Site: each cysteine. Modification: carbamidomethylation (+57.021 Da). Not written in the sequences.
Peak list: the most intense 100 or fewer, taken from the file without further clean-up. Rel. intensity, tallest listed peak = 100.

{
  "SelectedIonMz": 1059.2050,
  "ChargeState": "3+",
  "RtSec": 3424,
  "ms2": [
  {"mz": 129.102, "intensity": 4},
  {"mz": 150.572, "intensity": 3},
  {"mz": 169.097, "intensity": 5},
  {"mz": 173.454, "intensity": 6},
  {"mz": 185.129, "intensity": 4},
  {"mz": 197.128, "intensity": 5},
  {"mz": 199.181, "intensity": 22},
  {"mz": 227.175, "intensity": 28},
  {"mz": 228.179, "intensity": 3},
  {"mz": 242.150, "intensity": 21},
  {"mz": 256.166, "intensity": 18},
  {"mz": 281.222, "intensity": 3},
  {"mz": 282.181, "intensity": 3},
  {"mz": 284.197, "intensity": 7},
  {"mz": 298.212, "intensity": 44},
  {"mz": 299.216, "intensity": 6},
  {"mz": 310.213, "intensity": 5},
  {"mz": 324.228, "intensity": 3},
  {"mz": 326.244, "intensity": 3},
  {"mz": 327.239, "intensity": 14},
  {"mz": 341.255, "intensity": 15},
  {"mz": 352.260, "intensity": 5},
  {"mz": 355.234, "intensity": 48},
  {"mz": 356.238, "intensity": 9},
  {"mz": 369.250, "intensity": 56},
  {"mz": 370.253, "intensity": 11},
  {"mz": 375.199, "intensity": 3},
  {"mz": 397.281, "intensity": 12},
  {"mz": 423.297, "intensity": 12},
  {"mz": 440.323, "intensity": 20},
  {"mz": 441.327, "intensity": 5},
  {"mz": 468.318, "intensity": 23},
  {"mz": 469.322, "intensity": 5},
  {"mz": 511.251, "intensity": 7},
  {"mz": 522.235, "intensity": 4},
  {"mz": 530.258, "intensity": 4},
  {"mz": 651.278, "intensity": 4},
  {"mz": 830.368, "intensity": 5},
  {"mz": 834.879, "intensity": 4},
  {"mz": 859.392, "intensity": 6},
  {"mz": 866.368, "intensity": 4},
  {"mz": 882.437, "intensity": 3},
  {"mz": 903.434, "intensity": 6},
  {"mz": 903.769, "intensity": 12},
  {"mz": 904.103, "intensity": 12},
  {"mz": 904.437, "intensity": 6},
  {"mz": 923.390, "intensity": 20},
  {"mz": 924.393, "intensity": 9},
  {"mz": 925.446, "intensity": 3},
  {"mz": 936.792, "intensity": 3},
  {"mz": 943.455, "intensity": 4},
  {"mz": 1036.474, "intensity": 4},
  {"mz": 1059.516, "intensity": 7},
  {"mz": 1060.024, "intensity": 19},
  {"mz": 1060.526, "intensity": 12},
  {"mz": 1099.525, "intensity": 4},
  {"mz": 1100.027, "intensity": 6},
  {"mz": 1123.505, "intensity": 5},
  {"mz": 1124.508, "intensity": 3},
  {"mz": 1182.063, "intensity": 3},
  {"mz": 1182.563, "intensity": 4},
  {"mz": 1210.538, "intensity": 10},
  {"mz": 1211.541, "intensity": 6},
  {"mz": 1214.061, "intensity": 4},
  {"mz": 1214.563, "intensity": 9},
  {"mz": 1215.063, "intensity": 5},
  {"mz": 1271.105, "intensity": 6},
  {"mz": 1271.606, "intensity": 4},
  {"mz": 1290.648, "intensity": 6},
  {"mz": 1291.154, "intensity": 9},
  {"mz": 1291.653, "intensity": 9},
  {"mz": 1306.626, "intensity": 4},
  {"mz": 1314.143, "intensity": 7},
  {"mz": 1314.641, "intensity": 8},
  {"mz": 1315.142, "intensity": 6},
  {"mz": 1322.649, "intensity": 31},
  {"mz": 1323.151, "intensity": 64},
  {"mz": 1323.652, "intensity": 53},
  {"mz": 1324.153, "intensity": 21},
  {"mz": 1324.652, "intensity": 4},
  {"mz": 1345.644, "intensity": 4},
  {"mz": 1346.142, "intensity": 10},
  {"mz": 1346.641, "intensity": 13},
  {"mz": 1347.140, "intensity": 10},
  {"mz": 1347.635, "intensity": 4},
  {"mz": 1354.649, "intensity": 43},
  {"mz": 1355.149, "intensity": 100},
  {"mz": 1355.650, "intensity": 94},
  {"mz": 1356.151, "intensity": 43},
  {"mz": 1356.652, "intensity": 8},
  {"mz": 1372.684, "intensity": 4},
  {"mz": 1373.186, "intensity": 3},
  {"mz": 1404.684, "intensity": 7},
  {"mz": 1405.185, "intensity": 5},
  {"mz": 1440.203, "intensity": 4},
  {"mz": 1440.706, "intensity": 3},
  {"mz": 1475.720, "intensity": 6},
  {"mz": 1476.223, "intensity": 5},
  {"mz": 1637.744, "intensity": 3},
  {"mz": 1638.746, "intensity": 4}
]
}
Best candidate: LLAAVPAINDM[Oxidation]ATIKGEQISSIGSQEM[Oxidation]NNK
Assignment confidence: 99%
PTMs: oxidation on M11 and oxidation on M27 | Monoisotopic mass: 3174.5901 Da | Precursor mass error: +1.0 ppm | Share of listed intensity explained: 77% | Backbone bonds with an ion: 15 of 29 | Observed mass: 3174.593 Da
Peak identities: y1-H2O (129.102), a2 (199.181), b2 (227.175), b2 isotope (228.179), internal-AAV (242.150), internal-LAA (256.166), internal-PAI (282.181), b3 (298.212), b3 isotope (299.216), a4 (341.255), internal-LAAV (355.234), internal-LAAV isotope (356.238), b4 (369.250), b4 isotope (370.253), y3 (375.199), a5 (440.323), a5 isotope (441.327), b5 (468.318), b5 isotope (469.322), internal-PAIND (511.251), y4 (522.235), y5 (651.278), y8-CH4SO (859.392), y7 (866.368), y8 (923.390), y8 isotope (924.393), y9 (1036.474), y20++ (1099.525), y20++ isotope (1100.027), y10 (1123.505), y10 isotope (1124.508), y22-CH4SO++ (1182.063), y22-CH4SO++ isotope (1182.563), y11 (1210.538), y11 isotope (1211.541), y22++ (1214.061), y22++ isotope (1214.563), y22++ 2nd isotope (1215.063), y25-CH4SO++ (1322.649), y25-CH4SO++ isotope (1323.151), y25-CH4SO++ 2nd isotope (1323.652), y25-CH4SO++ 3rd isotope (1324.153), y25-H2O++ (1345.644), y25-NH3++ (1346.142), y25-NH3++ isotope (1346.641), y25-NH3++ 2nd isotope (1347.140), y25-NH3++ 3rd isotope (1347.635), y25++ (1354.649), y25++ isotope (1355.149), y25++ 2nd isotope (1355.650), y25++ 3rd isotope (1356.151), y15 (1637.744), y15 isotope (1638.746)

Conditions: The study covers Sulfurospirillum multivorans and Sulfurospirillum cavolei NBRC 109482. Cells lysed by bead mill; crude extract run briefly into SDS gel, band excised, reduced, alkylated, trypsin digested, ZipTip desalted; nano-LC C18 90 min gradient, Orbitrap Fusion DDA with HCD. Experimental condition: material: cells; extract: crude extract, short SDS gel cleanup. The digesting enzyme was trypsin. The instrument was Orbitrap Fusion, and the fragmentation method was HCD.